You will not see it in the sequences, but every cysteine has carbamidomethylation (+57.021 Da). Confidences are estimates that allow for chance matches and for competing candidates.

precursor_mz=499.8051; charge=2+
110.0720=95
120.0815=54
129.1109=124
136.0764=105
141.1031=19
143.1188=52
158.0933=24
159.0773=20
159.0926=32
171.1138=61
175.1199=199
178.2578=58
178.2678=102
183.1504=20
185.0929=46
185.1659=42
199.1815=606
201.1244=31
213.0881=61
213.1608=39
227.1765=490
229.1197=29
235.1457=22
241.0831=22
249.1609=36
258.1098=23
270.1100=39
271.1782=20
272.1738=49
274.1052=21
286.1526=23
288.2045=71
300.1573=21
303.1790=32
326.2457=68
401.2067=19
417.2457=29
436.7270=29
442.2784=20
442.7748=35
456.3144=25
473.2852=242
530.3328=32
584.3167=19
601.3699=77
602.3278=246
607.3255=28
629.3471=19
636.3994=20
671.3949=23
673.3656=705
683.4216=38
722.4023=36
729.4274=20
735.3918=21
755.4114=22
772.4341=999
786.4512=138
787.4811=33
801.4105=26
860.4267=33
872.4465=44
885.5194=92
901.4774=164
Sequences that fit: {"LLVAEGLQR": "confident"}
Modified residues: none; Elemental formula: C44H79N13O13; Backbone bonds with an ion: 7 of 8; Source protein: Hypothetical conserved protein (RHE_CH01909, Q2K8Z1); Position in protein: 125-133; Measured neutral mass: 997.596 Da
Marked peaks:
175.12  y1+
303.18  y2+
473.29  y4+
602.33  y5+
673.37  y6+
772.43  y7+
885.52  y8+
227.18  b2+
326.25  b3+
158.09  y1-NH3+
286.15  y2-NH3+
584.32  y5-H2O+
755.41  y7-NH3+
199.18  a2+
143.12  int VA-CO
171.11  int VA
185.17  int LV-CO
213.16  int LV
258.11  int AEG
300.16  int VAE

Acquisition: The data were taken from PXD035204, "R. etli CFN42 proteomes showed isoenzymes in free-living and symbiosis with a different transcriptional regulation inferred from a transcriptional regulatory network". Sampled organism(s): Rhizobium etli CFN 42. The proteins had been digested by trypsin. Precursors were fragmented using HCD; instrument: LTQ.